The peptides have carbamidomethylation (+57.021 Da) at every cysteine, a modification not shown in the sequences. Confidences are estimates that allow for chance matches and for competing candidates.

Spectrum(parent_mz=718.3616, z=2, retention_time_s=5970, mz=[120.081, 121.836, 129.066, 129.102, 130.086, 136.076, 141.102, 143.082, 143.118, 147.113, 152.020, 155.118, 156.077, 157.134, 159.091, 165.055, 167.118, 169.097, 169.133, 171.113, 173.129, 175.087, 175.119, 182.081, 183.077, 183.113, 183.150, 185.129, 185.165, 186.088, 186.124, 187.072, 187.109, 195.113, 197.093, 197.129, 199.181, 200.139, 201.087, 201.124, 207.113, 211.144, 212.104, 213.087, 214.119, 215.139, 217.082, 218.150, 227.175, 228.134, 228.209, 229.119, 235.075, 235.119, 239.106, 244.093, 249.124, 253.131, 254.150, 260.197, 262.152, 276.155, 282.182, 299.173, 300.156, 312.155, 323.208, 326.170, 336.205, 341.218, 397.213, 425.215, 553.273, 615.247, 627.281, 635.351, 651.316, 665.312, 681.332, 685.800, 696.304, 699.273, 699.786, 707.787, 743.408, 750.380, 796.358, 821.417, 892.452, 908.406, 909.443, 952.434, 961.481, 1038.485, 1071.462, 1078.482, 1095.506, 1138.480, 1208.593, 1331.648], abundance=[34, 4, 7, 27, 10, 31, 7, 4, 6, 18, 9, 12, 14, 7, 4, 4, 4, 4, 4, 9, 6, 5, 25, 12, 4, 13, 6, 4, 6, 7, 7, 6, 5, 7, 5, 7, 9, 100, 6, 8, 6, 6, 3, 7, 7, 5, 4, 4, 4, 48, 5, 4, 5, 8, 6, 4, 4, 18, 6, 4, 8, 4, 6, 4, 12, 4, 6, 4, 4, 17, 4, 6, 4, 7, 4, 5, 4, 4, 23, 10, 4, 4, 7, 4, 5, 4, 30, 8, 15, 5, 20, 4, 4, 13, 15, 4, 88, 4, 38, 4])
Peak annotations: y1 +R (175.119), y2 +S (262.152), y3 +Y (425.215), y4 +Q (553.273), y5 +Q (681.332), y6 +D (796.358), y7 +I (909.443), y8 +E (1038.485), y9 +G (1095.506), y10 +L (1208.593), b2 +NL (228.134), b3 +L (341.218), y9-NH3 (1078.482), b3-H2O (323.208), a2 (200.139), int. LG-CO (143.118), int. LG (171.113), int. GE (187.072), int. LL-CO (199.181), int. ID-CO (201.124), int. LL (227.175), int. ID (229.119), int. DQ (244.093), int. LGE (300.156), immonium Y (136.076)
Candidates, best first:
  NLLGEIDQQYSR	confident
Modifications: none; Elemental formula: C61H98N18O22; Theoretical neutral mass: 1434.7103 Da; Mass error: -1.2 ppm; Intensity explained: 50%; Backbone bonds with an ion: 10 of 11; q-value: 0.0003; Protein match: Signal transducer and activator of transcription 3 (STAT3, P40763); Neutral mass: 1434.709 Da; Termini: one end was not made by the enzyme

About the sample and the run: The biological material was derived from Homo sapiens. Sample details: strain: MOLM-14; material: cells; genotype: NRAS G12C; extract: multiplexed kinase inhibitor bead enrichment. The proteins were cleaved with trypsin. MS/MS on Q Exactive HF, fragmentation by HCD.